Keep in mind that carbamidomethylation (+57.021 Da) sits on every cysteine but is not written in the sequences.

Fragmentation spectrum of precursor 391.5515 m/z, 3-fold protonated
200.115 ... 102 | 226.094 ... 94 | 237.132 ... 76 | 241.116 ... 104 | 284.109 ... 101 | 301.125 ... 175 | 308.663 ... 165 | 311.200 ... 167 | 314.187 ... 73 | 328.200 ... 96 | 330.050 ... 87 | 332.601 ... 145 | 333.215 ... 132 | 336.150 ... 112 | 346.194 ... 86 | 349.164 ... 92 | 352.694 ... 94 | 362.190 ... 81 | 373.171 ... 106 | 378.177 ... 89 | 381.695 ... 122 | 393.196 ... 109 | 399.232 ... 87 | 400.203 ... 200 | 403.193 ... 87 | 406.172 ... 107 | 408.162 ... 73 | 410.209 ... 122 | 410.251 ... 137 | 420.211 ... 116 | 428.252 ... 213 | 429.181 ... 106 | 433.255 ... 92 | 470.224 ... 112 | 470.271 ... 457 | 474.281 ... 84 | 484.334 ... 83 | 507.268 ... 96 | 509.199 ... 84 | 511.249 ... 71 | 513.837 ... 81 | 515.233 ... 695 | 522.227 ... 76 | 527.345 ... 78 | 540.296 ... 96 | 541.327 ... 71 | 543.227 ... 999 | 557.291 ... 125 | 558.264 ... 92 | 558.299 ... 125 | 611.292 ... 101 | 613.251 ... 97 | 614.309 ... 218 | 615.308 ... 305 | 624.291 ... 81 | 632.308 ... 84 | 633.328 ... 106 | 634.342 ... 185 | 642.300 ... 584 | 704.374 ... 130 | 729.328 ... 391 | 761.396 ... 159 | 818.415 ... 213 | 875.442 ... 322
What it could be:
  IALGGGAYHVSK: firm, 99%
Modified residues: none | Monoisotopic mass: 1171.6350 Da | Mass error: -1.9 ppm | Cleavages seen: 7 of 11 | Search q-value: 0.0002 | Protein: TonB-dependent receptor (CCNA_00028, A0A0H3C5S7) | Protein positions: 686-697 | Neutral mass: 1171.633 Da | Order not shown by the fragments: I1-L3, V10-K12
Labelled peaks:
- 470.271: y4
- 875.442: y9
- 818.415: y8
- 308.663: y5-NH3 2+
- 761.396: y7
- 333.215: y3
- 704.374: y6
- 633.328: y5
- 352.694: y6 2+

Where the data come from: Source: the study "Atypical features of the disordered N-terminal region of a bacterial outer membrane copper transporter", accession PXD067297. The material is from Caulobacter vibrioides NA1000. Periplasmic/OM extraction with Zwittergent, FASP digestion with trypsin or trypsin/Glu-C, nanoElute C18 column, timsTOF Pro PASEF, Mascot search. Digestion: trypsin. Instrument = timsTOF Pro.